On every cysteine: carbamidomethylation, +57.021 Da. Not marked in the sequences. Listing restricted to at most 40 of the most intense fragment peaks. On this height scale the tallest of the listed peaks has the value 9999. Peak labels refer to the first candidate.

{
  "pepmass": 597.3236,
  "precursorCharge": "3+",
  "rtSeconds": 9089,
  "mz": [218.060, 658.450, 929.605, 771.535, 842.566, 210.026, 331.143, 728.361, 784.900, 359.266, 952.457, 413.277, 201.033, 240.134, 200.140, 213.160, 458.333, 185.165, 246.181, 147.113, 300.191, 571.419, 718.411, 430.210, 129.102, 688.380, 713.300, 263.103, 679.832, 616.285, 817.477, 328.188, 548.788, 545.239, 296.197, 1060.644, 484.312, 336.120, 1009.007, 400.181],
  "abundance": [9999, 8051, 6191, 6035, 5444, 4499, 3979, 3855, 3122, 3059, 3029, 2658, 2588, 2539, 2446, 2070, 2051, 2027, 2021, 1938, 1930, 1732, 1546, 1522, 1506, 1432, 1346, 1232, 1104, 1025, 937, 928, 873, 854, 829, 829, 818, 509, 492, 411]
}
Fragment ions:
218.060 → b2
658.450 → y6
929.605 → y9
771.535 → y7
842.566 → y8
331.143 → b3
359.266 → y3
413.277 → y8-NH3²⁺
213.160 → int IV
458.333 → y4
185.165 → int IV-CO
246.181 → y2
147.113 → y1
300.191 → int SLV
571.419 → y5
430.210 → b4
129.102 → y1-H2O
713.300 → b7-NH3
328.188 → int IVD
545.239 → b5
1060.644 → y10
400.181 → int VDAN
Shortlist: {"GCIVDANMSALSLVIVK": "99%"}
Modifications: only the fixed ones; Chemical formula: C77H136N20O24S2; Theoretical neutral mass: 1788.9478 Da; Mass error: +0.7 ppm; Explained intensity: 67%; Bond coverage: 14 of 16; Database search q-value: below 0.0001; Protein's organism: Caenorhabditis elegans; Order not fixed by the main ion series: G1-C2, A6-N7

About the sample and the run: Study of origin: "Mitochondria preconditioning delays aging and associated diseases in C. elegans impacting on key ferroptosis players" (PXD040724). Sample origin: Caenorhabditis elegans. The study asks whether mild iron depletion, through frataxin silencing or the iron chelator bipyridine, protects C. elegans against hypoxia-, age- and proteotoxicity-induced neuromuscular decline, possibly by counteracting ferroptosis. Proteomics of worm lysates was used to examine the mechanism. Recorded for this sample: material: whole worms; extract: tryptic digest of worm lysate. The digestion used trypsin. Note that the instrument was Q Exactive.